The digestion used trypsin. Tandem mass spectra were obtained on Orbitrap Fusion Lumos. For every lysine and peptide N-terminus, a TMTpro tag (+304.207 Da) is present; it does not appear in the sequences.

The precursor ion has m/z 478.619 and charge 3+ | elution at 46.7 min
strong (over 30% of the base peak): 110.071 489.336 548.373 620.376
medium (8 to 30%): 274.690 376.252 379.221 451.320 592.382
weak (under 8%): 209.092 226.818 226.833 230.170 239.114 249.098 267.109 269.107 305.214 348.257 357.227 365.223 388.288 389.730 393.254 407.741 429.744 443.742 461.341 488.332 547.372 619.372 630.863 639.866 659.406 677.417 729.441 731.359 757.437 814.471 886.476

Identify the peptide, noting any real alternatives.
ALMHEPK
Estimated confidence: 99%

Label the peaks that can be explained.
ion	m/z
y1	451.320
y2	548.373
y2^2+	274.690
y3	677.417
y4	814.471
y4^2+	407.741
b1	376.252
b2	489.336
b3	620.376
b4	757.437
b4^2+	379.221
b5	886.476
b5^2+	443.742
y3-18	659.406
a1	348.257
a2	461.341
a3	592.382
a4	729.441
internal HE-28	239.114
internal HE-18	249.098
internal HE	267.109
internal MH	269.107
immonium H	110.071
intact tag	305.214

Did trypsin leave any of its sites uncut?
Zero missed sites.